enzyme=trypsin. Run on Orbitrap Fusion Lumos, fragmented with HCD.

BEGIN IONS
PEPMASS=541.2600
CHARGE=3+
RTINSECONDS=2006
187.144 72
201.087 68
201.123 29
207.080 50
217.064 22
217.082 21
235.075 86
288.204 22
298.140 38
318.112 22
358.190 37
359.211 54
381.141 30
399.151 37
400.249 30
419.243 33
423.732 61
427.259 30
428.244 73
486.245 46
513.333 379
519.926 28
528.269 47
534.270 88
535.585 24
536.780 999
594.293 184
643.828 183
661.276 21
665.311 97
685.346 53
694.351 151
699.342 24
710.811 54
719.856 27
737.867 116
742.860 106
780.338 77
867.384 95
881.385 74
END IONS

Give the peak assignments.
mz,ion
359.211,y5²⁺
423.732,y6²⁺ +E
536.780,y8²⁺ +PE
594.293,y9²⁺ +D
643.828,y10²⁺ +V
694.351,y11²⁺ +T
737.867,y12²⁺ +S
235.075,b2 +M(ox)S
528.269,y8-NH3²⁺
685.346,y11-H2O²⁺
217.064,b2-H2O
318.112,b3-H2O
207.080,a2
519.926,parent-CH4SO³⁺
535.585,parent-NH3³⁺
201.123,TV internal
217.082,ES internal

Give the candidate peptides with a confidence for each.
M(ox)STVDPEESWLRR 99%

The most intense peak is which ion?
You are looking at y8²⁺ at m/z 536.780, which corresponds to the last 8 residues (PEESWLRR), charge 2+.

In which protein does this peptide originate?
Chitin synthase (CTHT_0051660, G0SDG1, Chaetomium thermophilum), residues 103 to 115.